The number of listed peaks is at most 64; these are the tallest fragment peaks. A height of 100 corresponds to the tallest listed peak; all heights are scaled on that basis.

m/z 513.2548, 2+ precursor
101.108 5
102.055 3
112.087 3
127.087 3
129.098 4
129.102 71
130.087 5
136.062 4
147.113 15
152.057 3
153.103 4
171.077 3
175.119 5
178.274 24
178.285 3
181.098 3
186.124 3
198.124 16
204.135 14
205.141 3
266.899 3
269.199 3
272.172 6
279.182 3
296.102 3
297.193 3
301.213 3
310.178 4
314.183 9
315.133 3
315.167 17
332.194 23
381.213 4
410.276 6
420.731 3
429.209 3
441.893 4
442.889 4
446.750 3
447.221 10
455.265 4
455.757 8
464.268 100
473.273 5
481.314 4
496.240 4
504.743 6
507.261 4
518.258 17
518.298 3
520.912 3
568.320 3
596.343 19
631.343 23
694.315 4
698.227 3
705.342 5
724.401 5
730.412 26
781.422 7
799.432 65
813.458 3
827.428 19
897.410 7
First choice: KS[Phospho]VLADQGK
Confidence: 0.99
Elemental formula: C40H73N12O17P
Calculated monoisotopic mass: 1024.4954 Da
Error: -0.4 ppm
Observed mass: 1024.495 Da
Fragment ions: parent-H3PO4^2 = 464.27, y1-H2O = 129.10, y8-H3PO4 = 799.43, y7 = 730.41, y6 = 631.34, y3 = 332.19, b6-H3PO4 = 596.34, y3-NH3 = 315.17, y5 = 518.26, b2-H3PO4 = 198.12, y1 = 147.11, y2 = 204.14, y4 = 447.22, y3-H2O = 314.18, y8 = 897.41, b8-H3PO4 = 781.42, parent-NH3^2 = 504.74, b4-H3PO4 = 410.28, y1-NH3 = 130.09, b7-H3PO4 = 724.40, a1 = 101.11, b6 = 694.32, b5-H3PO4 = 481.31, y4-H2O = 429.21, y2-H2O = 186.12, b3-H3PO4 = 297.19, b2 = 296.10, internal ADQ = 315.13, y2 isotope = 205.14

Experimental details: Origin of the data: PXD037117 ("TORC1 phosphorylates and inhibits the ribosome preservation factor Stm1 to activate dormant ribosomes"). The study covers Saccharomyces cerevisiae and Homo sapiens. The mass spectrometer was Orbitrap Fusion Lumos.